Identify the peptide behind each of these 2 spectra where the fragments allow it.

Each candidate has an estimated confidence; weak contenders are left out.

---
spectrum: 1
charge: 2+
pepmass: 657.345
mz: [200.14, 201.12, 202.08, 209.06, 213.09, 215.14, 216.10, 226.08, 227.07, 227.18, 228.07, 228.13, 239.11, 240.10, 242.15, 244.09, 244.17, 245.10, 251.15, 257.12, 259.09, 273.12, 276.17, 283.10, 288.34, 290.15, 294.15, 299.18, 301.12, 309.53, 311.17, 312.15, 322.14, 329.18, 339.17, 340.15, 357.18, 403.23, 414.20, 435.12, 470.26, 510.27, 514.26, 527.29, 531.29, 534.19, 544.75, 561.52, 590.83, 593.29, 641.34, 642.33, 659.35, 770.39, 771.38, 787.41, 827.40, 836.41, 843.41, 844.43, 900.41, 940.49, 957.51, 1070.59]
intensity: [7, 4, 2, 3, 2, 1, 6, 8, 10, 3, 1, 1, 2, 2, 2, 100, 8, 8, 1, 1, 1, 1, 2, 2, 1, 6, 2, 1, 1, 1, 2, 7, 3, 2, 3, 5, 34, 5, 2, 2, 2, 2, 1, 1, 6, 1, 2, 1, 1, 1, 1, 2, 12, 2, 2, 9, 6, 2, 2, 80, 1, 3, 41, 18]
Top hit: DQLLGQQQLDR
Assignment confidence: more likely than not
Next best: DQILGQQQLDR (less likely)
Leucine and isoleucine cannot be told apart here.
Labelled peaks under the best match: a2+ at 216.10; b2-H2O+ at 226.08; b2-NH3+ at 227.07; internal-QL at 242.15; b2+ at 244.09; y2-NH3+ at 273.12; y2+ at 290.15; a3+ at 329.18; b3-H2O+ at 339.17; b3-NH3+ at 340.15; b3+ at 357.18; y3+ at 403.23; y7-NH3++ at 414.20; b4+ at 470.26; y4-NH3+ at 514.26; b5+ at 527.29; y4+ at 531.29; y10-H2O++ at 590.83; y5-H2O+ at 641.34; y5-NH3+ at 642.33; y5+ at 659.35; y6-NH3+ at 770.39; y6+ at 787.41; y7-NH3+ at 827.40; y7+ at 844.43; y8-NH3+ at 940.49; y8+ at 957.51; y9+ at 1070.59

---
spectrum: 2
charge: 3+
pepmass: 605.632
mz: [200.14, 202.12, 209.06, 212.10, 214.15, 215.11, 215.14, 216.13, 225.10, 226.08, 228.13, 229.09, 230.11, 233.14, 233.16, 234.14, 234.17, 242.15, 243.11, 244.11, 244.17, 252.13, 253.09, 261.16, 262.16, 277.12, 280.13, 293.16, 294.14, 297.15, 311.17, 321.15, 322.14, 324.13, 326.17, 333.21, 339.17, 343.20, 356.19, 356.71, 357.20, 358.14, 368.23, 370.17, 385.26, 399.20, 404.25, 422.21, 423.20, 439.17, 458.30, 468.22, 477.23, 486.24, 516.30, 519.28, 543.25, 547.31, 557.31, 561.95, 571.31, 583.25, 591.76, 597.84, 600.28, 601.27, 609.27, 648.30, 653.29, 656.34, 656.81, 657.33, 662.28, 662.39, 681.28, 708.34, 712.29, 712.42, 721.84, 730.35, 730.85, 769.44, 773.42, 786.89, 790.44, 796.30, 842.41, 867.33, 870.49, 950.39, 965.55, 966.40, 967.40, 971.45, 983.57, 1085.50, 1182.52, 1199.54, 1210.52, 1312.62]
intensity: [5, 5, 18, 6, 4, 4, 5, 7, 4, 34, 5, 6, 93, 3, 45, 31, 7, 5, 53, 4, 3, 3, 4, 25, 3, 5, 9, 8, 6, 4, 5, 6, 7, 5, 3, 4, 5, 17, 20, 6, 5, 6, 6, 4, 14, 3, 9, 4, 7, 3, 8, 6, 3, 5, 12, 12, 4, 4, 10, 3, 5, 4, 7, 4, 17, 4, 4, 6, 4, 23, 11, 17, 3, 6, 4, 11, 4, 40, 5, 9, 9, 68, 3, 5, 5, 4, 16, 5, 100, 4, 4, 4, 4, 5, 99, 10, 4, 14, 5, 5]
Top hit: NQLFINNEWHDAVSK
Assignment confidence: about even
Next best: NQIFINNEWHDAVSK (about even)
Leucine and isoleucine cannot be told apart here.
Labelled peaks under the best match: a2+ at 215.11; y2-H2O+ at 216.13; b2-H2O+ at 225.10; b2-NH3+ at 226.08; b2+ at 243.11; internal-HDA at 324.13; y3+ at 333.21; b3-NH3+ at 339.17; b3+ at 356.19; y4+ at 404.25; internal-HDAV at 423.20; internal-WHD at 439.17; y8-H2O++ at 477.23; y8++ at 486.24; y5+ at 519.28; y9++ at 543.25; y10-NH3++ at 591.76; y10++ at 600.28; y11-NH3++ at 648.30; y6+ at 656.34; y11++ at 656.81; y12-NH3++ at 721.84; y12++ at 730.35; y12++ isotope at 730.85; y13++ at 786.89; y7+ at 842.41; y8+ at 971.45; y9+ at 1085.50; y10-NH3+ at 1182.52; y10+ at 1199.54; y11+ at 1312.62

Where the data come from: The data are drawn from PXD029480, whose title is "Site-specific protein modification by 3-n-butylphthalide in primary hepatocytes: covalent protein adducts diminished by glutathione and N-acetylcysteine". Organism of origin: Rattus norvegicus. The study compares the hepatotoxicity of 3-n-butylphthalide and its major metabolites in primary human and rat hepatocytes, and maps covalent protein adducts formed by the reactive metabolite 3-OH-NBP. It also tests whether glutathione or N-acetylcysteine reduces these adducts. The single deposited run appears to be a control sample from rat hepatocytes. Cleaved with trypsin. The mass spectrometer was Q Exactive HF-X.